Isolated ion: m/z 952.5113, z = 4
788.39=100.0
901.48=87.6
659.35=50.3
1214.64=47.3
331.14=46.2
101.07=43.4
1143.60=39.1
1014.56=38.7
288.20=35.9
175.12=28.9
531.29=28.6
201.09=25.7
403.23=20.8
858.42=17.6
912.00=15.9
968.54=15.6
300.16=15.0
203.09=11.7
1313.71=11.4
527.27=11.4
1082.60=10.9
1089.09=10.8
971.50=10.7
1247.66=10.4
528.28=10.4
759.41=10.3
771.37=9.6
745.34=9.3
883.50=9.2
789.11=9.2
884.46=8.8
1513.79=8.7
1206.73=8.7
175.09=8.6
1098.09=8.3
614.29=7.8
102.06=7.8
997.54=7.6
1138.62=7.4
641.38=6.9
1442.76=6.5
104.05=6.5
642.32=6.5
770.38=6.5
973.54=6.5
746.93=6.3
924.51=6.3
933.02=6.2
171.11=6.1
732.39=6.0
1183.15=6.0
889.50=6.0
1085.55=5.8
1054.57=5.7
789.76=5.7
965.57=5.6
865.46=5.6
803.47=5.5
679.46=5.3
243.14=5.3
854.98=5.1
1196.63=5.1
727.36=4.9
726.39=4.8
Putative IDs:
1) MAQPVSMIINKPLITANIGDSVAEVAEILEQQDIR | very high, 99%
Molecular formula: C165H280N44O54S2 | Precursor mass error: +5.3 ppm | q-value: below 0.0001 | Protein match: CBS domain-containing protein (MMP1016, Q6LYH5) | Species: Methanococcus maripaludis | Residues whose order the peaks leave open: M1-A2, P4-V5, I9-N10, K11-A16, G19-D20
What each peak is: imm(Q) = 101.07, imm(E) = 102.06, imm(M) = 104.05, internal-IG = 171.11, a2 = 175.09, y1 = 175.12, internal-AE = 201.09, b2 = 203.09, internal-EI = 243.14, y2 = 288.20, internal-VAE = 300.16, b3 = 331.14, y3 = 403.23, b5 = 527.27, internal-PVSMI = 528.28, y4 = 531.29, b6 = 614.29, y5-NH3 = 642.32, y5 = 659.35, b7 = 745.34, y6-H2O = 770.38, y6-NH3 = 771.37, y6 = 788.39, b16++ = 854.98, b8 = 858.42, y7 = 901.48, b17++ = 912.00, b18++ = 968.54, y8 = 1014.56, b20++ = 1054.57, b10 = 1085.55, b21-H2O++ = 1089.09, b21++ = 1098.09, b22-H2O++ = 1138.62, y9 = 1143.60, b23++ = 1183.15, y10 = 1214.64, b24++ = 1247.66, y11 = 1313.71, y12 = 1442.76, y13 = 1513.79

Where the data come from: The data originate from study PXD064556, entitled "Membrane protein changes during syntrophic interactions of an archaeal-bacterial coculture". The study's record names Nitratidesulfovibrio vulgaris str. Hildenborough and Methanococcus maripaludis S2. Sample conditions: treatment: monoculture; material: whole cells; medium: CCMA medium, anaerobic, 37 °C; time: stationary phase. Peptides were generated by digestion with trypsin. Instrument and fragmentation method: Orbitrap Exploris 480, HCD.